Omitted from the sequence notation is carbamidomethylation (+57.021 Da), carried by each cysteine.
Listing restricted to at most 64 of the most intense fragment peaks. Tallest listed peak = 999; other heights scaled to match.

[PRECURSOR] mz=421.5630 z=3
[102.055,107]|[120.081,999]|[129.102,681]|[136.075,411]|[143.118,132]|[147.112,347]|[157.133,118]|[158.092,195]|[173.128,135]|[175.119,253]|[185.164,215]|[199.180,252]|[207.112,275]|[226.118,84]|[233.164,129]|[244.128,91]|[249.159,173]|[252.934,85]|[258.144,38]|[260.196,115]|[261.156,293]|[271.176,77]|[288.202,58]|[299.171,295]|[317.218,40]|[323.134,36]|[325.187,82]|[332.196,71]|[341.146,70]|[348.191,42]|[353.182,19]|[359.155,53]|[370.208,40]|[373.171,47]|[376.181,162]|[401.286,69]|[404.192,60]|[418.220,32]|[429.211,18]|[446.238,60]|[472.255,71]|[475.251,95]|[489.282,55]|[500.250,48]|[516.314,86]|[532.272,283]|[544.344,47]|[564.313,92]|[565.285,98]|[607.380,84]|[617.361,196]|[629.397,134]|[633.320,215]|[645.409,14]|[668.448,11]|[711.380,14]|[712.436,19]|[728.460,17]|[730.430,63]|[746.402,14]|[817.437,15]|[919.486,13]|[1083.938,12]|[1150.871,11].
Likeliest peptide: NALFAITGVDNK
How sure: 99%
Formula: C56H91N15O18 | Error: +0.4 ppm | Source protein: Gastric triacylglycerol lipase (LIPF, Q29458) | Position in protein: 256-267 | Stretches of unproven order: N1-L3
Interpreted peaks:
120.081,imm. F
129.102,y1-H2O
147.112,y1
299.171,b3
261.156,y2
532.272,y5
633.320,y6
158.092,a2
376.181,y3
475.251,y4
244.128,y2-NH3
271.176,a3
332.196,internal ALF
446.238,b4
359.155,y3-NH3
500.250,b5-NH3
373.171,internal TGVD
258.144,internal TGV
429.211,b4-NH3
817.437,y8
746.402,y7

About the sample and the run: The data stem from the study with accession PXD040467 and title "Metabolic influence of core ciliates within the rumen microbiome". In terms of species, the sample is from Bos taurus. The proteins had been digested by trypsin. Spectra from Q Exactive HF.